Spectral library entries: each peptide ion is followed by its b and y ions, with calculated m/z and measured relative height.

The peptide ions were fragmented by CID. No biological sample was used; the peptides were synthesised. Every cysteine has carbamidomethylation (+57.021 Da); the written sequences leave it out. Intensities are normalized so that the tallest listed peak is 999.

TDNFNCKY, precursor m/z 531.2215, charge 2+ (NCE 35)
- 182.081 (470) <y1>;
- 217.082 (320) <b2>;
- 292.628 (30) <y4^2+>;
- 310.176 (160) <y2>;
- 331.125 (100) <b3>;
- 366.163 (20) <y5^2+>;
- 423.184 (310) <y6^2+>;
- 440.685 (420) <b7^2+>;
- 470.207 (260) <y3>;
- 478.193 (300) <b4>;
- 480.698 (50) <y7^2+>;
- 584.250 (609) <y4>;
- 592.236 (120) <b5>;
- 731.318 (430) <y5>;
- 752.267 (170) <b6>;
- 845.361 (999) <y6>;
- 880.362 (519) <b7>;
- 960.388 (60) <y7>

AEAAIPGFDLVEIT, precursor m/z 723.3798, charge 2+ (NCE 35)
- 272.124 (50) <b3>;
- 343.161 (100) <b4>;
- 362.192 (10) <y3>;
- 456.245 (410) <b5>;
- 574.345 (10) <y5>;
- 610.320 (20) <b7>;
- 689.372 (50) <y6>;
- 757.388 (50) <b8>;
- 872.415 (30) <b9>;
- 893.461 (10) <y8>;
- 985.499 (20) <b10>;
- 990.514 (999) <y9>;
- 1084.567 (50) <b11>;
- 1103.598 (50) <y10>;
- 1213.610 (100) <b12>;
- 1326.694 (10) <b13>

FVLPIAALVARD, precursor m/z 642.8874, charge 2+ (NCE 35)
- 360.228 (11) <b3>;
- 361.183 (276) <y3>;
- 463.277 (648) <y9^2+>;
- 519.819 (680) <y10^2+>;
- 570.365 (42) <b5>;
- 573.336 (128) <y5>;
- 576.369 (266) <b11^2+>;
- 644.373 (117) <y6>;
- 712.439 (74) <b7>;
- 715.410 (255) <y7>;
- 825.523 (85) <b8>;
- 828.494 (74) <y8>;
- 925.547 (999) <y9>;
- 995.629 (42) <b10>;
- 1038.631 (308) <y10>

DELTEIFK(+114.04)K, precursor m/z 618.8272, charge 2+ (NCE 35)
- 245.077 (450) <b2>;
- 358.161 (260) <b3>;
- 389.251 (250) <y2>;
- 389.727 (60) <y5^2+>;
- 440.250 (30) <y6^2+>;
- 459.209 (290) <b4>;
- 496.792 (500) <y7^2+>;
- 536.319 (939) <y3>;
- 561.314 (60) <y8^2+>;
- 588.251 (180) <b5>;
- 649.403 (639) <y4>;
- 701.335 (230) <b6>;
- 778.446 (729) <y5>;
- 848.404 (120) <b7>;
- 879.493 (999) <y6>;
- 992.578 (290) <y7>;
- 1090.542 (240) <b8>

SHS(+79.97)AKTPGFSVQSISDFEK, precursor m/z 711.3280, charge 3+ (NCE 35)
- 212.116 (10) <y3^2+>;
- 225.098 (130) <b2>;
- 276.155 (90) <y2>;
- 296.118 (10) <b5^2+>;
- 313.145 (20) <y5^2+>;
- 346.642 (20) <b6^2+>;
- 369.687 (50) <y6^2+>;
- 395.168 (10) <b7^2+>;
- 413.203 (50) <y7^2+>;
- 423.224 (210) <y3>;
- 463.134 (50) <b4>;
- 477.232 (90) <y8^2+>;
- 497.213 (140) <b9^2+>;
- 526.767 (130) <y9^2+>;
- 538.251 (190) <y4>;
- 540.729 (150) <b10^2+>;
- 570.283 (50) <y10^2+>;
- 590.263 (539) <b11^2+>;
- 591.229 (130) <b5>;
- 625.283 (729) <y5>;
- 643.817 (150) <y11^2+>;
- 654.293 (629) <b12^2+>;
- 672.328 (450) <y12^2+>;
- 692.276 (270) <b6>;
- 697.809 (170) <b13^2+>;
- 720.854 (40) <y13^2+>;
- 738.367 (410) <y6>;
- 754.351 (290) <b14^2+>;
- 771.378 (120) <y14^2+>;
- 789.329 (60) <b7>;
- 797.867 (80) <b15^2+>;
- 825.399 (999) <y7>;
- 835.425 (50) <y15^2+>;
- 846.351 (130) <b8>;
- 855.380 (150) <b16^2+>;
- 870.944 (50) <y16^2+>;
- 928.914 (70) <b17^2+>;
- 953.457 (819) <y8>;
- 954.443 (509) <y17^2+>;
- 993.419 (340) <b9>;
- 1022.972 (20) <y18^2+>;
- 1052.526 (110) <y9>;
- 1080.451 (50) <b10>;
- 1139.558 (110) <y10>;
- 1179.519 (80) <b11>;
- 1343.648 (20) <y12>;
- 1440.701 (10) <y13>

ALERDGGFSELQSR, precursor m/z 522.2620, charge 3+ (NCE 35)
- 175.119 (30) <y1>;
- 185.128 (90) <b2>;
- 252.150 (90) <y4^2+>;
- 262.151 (320) <y2>;
- 314.171 (30) <b3>;
- 316.672 (50) <y5^2+>;
- 350.175 (10) <b7^2+>;
- 360.188 (509) <y6^2+>;
- 390.210 (859) <y3>;
- 423.709 (340) <b8^2+>;
- 433.722 (130) <y7^2+>;
- 462.233 (20) <y8^2+>;
- 467.225 (290) <b9^2+>;
- 470.272 (50) <b4>;
- 490.743 (30) <y9^2+>;
- 503.294 (999) <y4>;
- 531.746 (330) <b10^2+>;
- 548.257 (20) <y10^2+>;
- 585.299 (40) <b5>;
- 588.288 (869) <b11^2+>;
- 626.307 (80) <y11^2+>;
- 632.336 (430) <y5>;
- 642.321 (40) <b6>;
- 652.318 (250) <b12^2+>;
- 690.829 (599) <y12^2+>;
- 695.833 (110) <b13^2+>;
- 699.342 (130) <b7>;
- 719.368 (480) <y6>;
- 747.371 (40) <y13^2+>;
- 846.410 (430) <b8>;
- 866.437 (10) <y7>;
- 933.442 (100) <b9>;
- 1062.485 (140) <b10>

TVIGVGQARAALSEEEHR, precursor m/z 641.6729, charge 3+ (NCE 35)
- 201.123 (30) <b2>;
- 312.178 (20) <y2>;
- 314.207 (10) <b3>;
- 371.229 (20) <b4>;
- 393.672 (20) <y6^2+>;
- 441.220 (10) <y3>;
- 450.215 (10) <y7^2+>;
- 470.297 (20) <b5>;
- 512.799 (20) <b11^2+>;
- 521.252 (10) <y9^2+>;
- 569.341 (50) <b12^2+>;
- 570.263 (40) <y4>;
- 599.302 (20) <y10^2+>;
- 612.857 (10) <b13^2+>;
- 634.821 (80) <y11^2+>;
- 699.306 (50) <y5>;
- 727.361 (340) <y13^2+>;
- 776.895 (80) <y14^2+>;
- 786.338 (50) <y6>;
- 805.406 (340) <y15^2+>;
- 806.420 (260) <b16^2+>;
- 861.948 (999) <y16^2+>;
- 874.950 (20) <b17^2+>;
- 899.422 (20) <y7>;
- 953.553 (30) <b10>;
- 1024.590 (10) <b11>

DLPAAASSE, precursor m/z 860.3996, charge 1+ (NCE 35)
- 393.162 (10) <y4>;
- 397.208 (30) <b4>;
- 464.199 (80) <y5>;
- 468.245 (140) <b5>;
- 535.236 (10) <y6>;
- 539.282 (390) <b6>;
- 626.314 (340) <b7>;
- 632.289 (999) <y7>;
- 713.346 (350) <b8>;
- 745.373 (100) <y8>

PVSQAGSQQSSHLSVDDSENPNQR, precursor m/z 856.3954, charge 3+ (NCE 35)
- 284.160 (20) <b3>;
- 412.219 (40) <b4>;
- 417.220 (10) <y3>;
- 480.212 (10) <y8^2+>;
- 483.256 (60) <b5>;
- 514.273 (190) <y4>;
- 540.278 (20) <b6>;
- 597.779 (70) <b12^2+>;
- 627.310 (20) <b7>;
- 628.316 (160) <y5>;
- 630.776 (10) <y11^2+>;
- 654.321 (110) <b13^2+>;
- 687.318 (10) <y12^2+>;
- 697.837 (90) <b14^2+>;
- 747.371 (50) <b15^2+>;
- 755.368 (70) <b8>;
- 757.359 (70) <y6>;
- 799.364 (30) <y14^2+>;
- 804.884 (80) <b16^2+>;
- 842.880 (40) <y15^2+>;
- 844.391 (260) <y7>;
- 862.398 (10) <b17^2+>;
- 883.427 (20) <b9>;
- 905.914 (30) <b18^2+>;
- 906.909 (20) <y16^2+>;
- 959.418 (150) <y8>;
- 970.459 (130) <b10>;
- 1014.454 (110) <y18^2+>;
- 1027.457 (90) <b20^2+>;
- 1042.965 (509) <y19^2+>;
- 1057.491 (40) <b11>;
- 1074.445 (220) <y9>;
- 1075.983 (90) <b21^2+>;
- 1078.484 (350) <y20^2+>;
- 1142.513 (60) <y21^2+>;
- 1173.513 (90) <y10>;
- 1186.029 (999) <y22^2+>;
- 1194.550 (20) <b12>;
- 1197.034 (20) <b23^2+>;
- 1235.563 (50) <y23^2+>;
- 1260.545 (220) <y11>;
- 1307.634 (10) <b13>;
- 1373.629 (70) <y12>;
- 1493.734 (10) <b15>